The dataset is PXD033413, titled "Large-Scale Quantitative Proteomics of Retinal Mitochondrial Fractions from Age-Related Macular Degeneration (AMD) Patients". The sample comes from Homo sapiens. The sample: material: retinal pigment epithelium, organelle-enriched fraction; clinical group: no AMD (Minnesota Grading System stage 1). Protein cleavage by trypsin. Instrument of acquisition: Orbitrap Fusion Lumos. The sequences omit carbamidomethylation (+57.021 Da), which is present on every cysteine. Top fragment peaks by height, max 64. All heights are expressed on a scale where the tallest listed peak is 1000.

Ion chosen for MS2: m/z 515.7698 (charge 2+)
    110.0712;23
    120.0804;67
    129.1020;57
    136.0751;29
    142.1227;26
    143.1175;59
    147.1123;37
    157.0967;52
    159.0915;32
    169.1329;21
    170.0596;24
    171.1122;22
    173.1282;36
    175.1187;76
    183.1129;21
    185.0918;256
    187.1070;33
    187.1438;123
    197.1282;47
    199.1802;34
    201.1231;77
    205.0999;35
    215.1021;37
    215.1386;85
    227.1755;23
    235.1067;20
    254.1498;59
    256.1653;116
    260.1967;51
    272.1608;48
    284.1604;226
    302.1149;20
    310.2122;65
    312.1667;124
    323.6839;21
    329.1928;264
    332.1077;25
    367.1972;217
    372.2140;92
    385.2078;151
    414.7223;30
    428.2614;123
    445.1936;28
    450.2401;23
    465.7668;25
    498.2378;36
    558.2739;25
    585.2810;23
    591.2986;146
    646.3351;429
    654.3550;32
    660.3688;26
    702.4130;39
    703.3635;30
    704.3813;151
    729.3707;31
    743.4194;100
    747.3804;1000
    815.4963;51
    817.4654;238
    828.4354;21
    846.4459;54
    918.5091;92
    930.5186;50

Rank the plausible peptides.
[+42.0106]-AAVTMSVPGR (confidence 99%)

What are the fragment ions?
143.1175 (int. AV-CO), 157.0967 (a2), 169.1329 (int. VP-CO), 171.1122 (int. AV), 173.1282 (int. VT-CO), 175.1187 (y1), 183.1129 (int. VT-H2O), 185.0918 (b2), 187.1070 (int. SV), 197.1282 (int. VP), 201.1231 (int. VT), 254.1498 (int. VPG), 256.1653 (a3), 272.1608 (int. AVT), 284.1604 (b3), 312.1667 (y3-NH3), 329.1928 (y3), 367.1972 (b4-H2O), 385.2078 (b4), 414.7223 (y8-H2O++), 428.2614 (y4), 450.2401 (y9-H2O++), 498.2378 (b5-H2O), 646.3351 (y6), 729.3707 (y7-H2O), 747.3804 (y7), 828.4354 (y8-H2O), 846.4459 (y8)

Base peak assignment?
m/z 747.3804 is y7: the last 7 residues (TMSVPGR), charge 1+.

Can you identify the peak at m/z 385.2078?
Ion b4 is the peak at m/z 385.2078: the first 4 residues (AAVT), charge 1+.